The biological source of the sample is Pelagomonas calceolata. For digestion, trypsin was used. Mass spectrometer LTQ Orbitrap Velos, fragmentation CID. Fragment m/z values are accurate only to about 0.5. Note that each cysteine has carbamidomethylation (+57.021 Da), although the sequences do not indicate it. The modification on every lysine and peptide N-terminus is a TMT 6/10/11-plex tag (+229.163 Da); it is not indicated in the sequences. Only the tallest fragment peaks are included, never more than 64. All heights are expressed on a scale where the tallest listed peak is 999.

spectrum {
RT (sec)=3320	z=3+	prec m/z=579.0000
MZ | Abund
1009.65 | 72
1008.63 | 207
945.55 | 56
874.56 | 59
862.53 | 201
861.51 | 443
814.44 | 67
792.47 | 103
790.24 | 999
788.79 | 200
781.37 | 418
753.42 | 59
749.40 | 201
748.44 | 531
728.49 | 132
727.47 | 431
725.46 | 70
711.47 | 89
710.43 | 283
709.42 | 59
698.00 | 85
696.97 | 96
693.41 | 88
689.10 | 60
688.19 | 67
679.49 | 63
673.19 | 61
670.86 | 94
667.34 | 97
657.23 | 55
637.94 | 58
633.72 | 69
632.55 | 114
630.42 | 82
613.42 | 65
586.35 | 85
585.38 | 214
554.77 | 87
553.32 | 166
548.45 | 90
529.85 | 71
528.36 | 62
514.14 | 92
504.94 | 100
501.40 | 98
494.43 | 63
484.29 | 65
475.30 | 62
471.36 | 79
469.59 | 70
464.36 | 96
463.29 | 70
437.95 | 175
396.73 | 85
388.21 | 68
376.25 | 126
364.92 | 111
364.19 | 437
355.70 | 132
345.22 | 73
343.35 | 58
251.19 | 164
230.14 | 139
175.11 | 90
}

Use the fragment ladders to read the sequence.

The precursor at m/z 579.0000, charge 3+, has a neutral mass of 1733.978 Da.

Series: y; read from: C-terminus; start: water plus a proton (19.018):
y1 175.11: +156.09 = R
y3 388.21: +213.10 = possibly G + R, or N + V
y4 501.40: +113.19 = L/I
y5 630.42: +129.02 = E
y6 727.47: +97.05 = P
y7 874.56: +147.09 = F
Mass difference, last y ion to MH+: 860.43 = a stretch that the mass alone does not identify

b ladder as read from the N-terminus, with a proton (1.007) as the base:
b1 343.35: +342.34 = L/I with the terminal +229.16
b2 471.36: +128.01 = Q
b3 528.36: +57.00 = G
b4 585.38: +57.02 = G
b5 748.44: +163.06 = Y
b6 861.51: +113.07 = L/I
b7 1008.63: +147.12 = F

These singly charged ions give only part of the sequence: LQGGYLFPEL[gap 213.10]R. L = Leu or Ile.

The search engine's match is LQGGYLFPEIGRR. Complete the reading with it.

- GR: calculated 213.123, observed 213.10
The peptide's calculated mass is 1733.978 Da.

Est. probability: 0.99
Fragment annotation: y1 (175.11), y4++ (251.19), b1 (343.35), y6++ (364.19), y3 (388.21), y7++ (437.95), b2 (471.36), y4-NH3 (484.29), y8++ (494.43), y4 (501.40), b7++ (504.94), b3 (528.36), b8++ (553.32), b4 (585.38), b4 isotope (586.35), y5-NH3 (613.42), y5 (630.42), y12++ (696.97), y6-H2O (709.42), y6-NH3 (710.43), y6-NH3 isotope (711.47), y6 (727.47), y6 isotope (728.49), b5 (748.44), b5 isotope (749.40), b12++ (781.37), b6 (861.51), b6 isotope (862.53), y7 (874.56), b7 (1008.63), b7 isotope (1009.65)